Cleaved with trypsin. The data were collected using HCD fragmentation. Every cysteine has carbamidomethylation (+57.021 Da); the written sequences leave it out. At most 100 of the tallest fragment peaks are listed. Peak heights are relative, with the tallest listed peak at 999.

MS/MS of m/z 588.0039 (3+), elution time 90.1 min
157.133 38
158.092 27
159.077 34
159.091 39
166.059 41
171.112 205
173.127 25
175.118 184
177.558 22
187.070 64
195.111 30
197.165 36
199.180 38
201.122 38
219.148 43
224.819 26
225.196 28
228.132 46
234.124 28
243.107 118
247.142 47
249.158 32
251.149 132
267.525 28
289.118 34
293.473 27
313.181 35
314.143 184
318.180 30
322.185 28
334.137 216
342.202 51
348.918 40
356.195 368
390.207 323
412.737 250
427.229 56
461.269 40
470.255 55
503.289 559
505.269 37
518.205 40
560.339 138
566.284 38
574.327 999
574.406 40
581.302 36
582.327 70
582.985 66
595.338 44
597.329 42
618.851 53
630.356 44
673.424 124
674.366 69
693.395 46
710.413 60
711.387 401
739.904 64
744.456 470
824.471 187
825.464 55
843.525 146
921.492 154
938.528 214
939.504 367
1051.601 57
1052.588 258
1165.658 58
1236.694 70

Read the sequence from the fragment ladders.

Precursor at m/z 588.0039 and 3+, hence neutral mass 1760.990 Da.

Series: y; read from: C-terminus; start: water plus a proton (19.018):
y1 175.118: +156.100 = R
y? 390.207: +215.089 = possibly N + T, or Q + S (order not shown)
y? 503.289: +113.082 = L/I
y? 574.327: +71.038 = A
y? 711.387: +137.060 = H
y? 824.471: +113.084 = L/I
y? 939.504: +115.033 = D
y? 1052.588: +113.084 = L/I
y? 1165.658: +113.070 = L/I
y? 1236.694: +71.036 = A
From the final y ion to the full peptide (MH+): 525.30 = a gap of unknown composition

From the N-terminus, the b series, with one proton (1.007) as its origin:
b? 171.112: +170.105 = possibly A + V, or G + L/I (order not shown)
b? 597.329: +426.217 = a gap of unknown composition
b? 710.413: +113.084 = L/I
b? 938.528: +228.115 = possibly D + L/I, or E + V (order not shown)
b? 1051.601: +113.073 = L/I

Between the cleavages of b 171.112 and y 1236.694, by the precursor mass: 355.20 = a gap of unknown composition

Result: {170.105}{355.20}ALLDLHAL{215.089}R, incomplete where a mass is shown. Any L could be I.

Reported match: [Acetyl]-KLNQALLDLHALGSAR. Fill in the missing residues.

Gap 170.105 -> [Acetyl]-K (170.106)
Gap 355.20 -> LNQ (355.186)
Gap 215.089 -> GSA (215.091)
Whole peptide: calculated 1760.990 Da, measured 1760.990.

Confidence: very strong, 99%
Annotated peaks: 574.327 -> y6 | 503.289 -> y5 | 711.387 -> y7 | 356.195 -> y7 2+ | 939.504 -> y9 | 390.207 -> y4 | 1052.588 -> y10 | 412.737 -> y8 2+ | 938.528 -> b8 | 171.112 -> b1 | 824.471 -> y8 | 175.118 -> y1 | 314.143 -> internal-NQA | 921.492 -> b8-NH3 | 251.149 -> internal-LH | 243.107 -> internal-NQ | 582.327 -> precursor-NH3 3+ | 1236.694 -> y12 | 674.366 -> y13-NH3 2+ | 739.904 -> y14 2+ | 710.413 -> b6 | 1165.658 -> y11 | 1051.601 -> b9 | 427.229 -> internal-LNQA | 470.255 -> y9 2+ | 618.851 -> y12 2+ | 342.202 -> internal-LLD | 693.395 -> b6-NH3 | 228.132 -> internal-LN | 630.356 -> b11 2+ | 597.329 -> b5 | 159.077 -> internal-SA | 322.185 -> internal-LHA | 158.092 -> y1-NH3